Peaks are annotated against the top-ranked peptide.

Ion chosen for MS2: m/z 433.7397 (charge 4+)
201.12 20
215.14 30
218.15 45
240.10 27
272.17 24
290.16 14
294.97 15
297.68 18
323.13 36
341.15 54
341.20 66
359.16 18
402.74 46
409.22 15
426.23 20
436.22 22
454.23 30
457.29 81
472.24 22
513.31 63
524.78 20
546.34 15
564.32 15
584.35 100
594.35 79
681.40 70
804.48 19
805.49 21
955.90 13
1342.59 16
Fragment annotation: 240.10 -> b2-H2O | 297.68 -> y5 2+ | 341.15 -> b3-H2O | 359.16 -> b3 | 402.74 -> y7 2+ | 454.23 -> b4-H2O | 457.29 -> y4 | 472.24 -> b4 | 524.78 -> y9 2+ | 594.35 -> y5 | 804.48 -> y7
Best candidate: EQTIIVEDPIHGPKR [high, 90%]
Modifications: none | Mass error: -1.1 ppm | Intensity explained: 40% | Bond coverage: 6 of 14

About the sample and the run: Species in the dataset: Synechococcus sp. and Picosynechococcus sp. PCC 7002. Conditions of this sample: strain: PCC 7002; material: cells; medium: A+ medium, 37 °C, continuous light; treatment: biotin-phenol 2.5 mM 30 min then H2O2 10 mM 1 min (APEX2 labelling); extract: streptavidin enrichment of biotinylated proteins, on-bead trypsin digest. Digestion was done with trypsin. Data were collected on Q Exactive HF-X. Charge deconvolution was applied to those fragments whose charge was readable.